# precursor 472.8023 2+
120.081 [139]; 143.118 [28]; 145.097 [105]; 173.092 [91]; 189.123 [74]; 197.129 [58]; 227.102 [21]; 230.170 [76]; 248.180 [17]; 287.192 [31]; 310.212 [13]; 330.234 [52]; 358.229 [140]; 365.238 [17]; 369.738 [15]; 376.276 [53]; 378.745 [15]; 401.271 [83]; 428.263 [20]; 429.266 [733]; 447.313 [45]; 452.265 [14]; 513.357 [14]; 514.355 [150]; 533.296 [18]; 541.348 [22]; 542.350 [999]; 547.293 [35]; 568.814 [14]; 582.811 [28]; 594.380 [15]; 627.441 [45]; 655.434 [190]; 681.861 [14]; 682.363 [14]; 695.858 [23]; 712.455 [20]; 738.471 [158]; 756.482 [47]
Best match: [TMT6plex]-GAALITAV
Est. probability: 0.99
Elemental formula: C40[13C]4H78N9[15N]O12
Monoisotopic mass: 943.5905 Da
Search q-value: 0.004
Precursor neutral mass: 943.590 Da
Order taken from the database: A7-V8
Fragment ions:
| m/z | ion |
|---|---|
| 189.123 | y2 |
| 287.192 | b1 |
| 358.229 | b2 |
| 429.266 | b3 |
| 542.350 | b4 |
| 655.434 | b5 |
| 756.482 | b6 |
| 738.471 | b6-H2O |
| 330.234 | a2 |
| 401.271 | a3 |
| 514.355 | a4 |
| 627.441 | a5 |
| 145.097 | int TA-CO |
| 173.092 | int TA |
| 230.170 | cleaved tag |

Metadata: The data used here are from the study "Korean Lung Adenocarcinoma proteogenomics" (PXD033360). The sample is from Homo sapiens. Sample details: material: lung tissue; clinical group: never-smoker lung adenocarcinoma without EGFR or ALK alteration; extract: tryptic peptides, high-pH reversed-phase fraction, global proteome; fraction: 4. Protease for the digest: trypsin. Instrument: Q Exactive; fragmentation: HCD.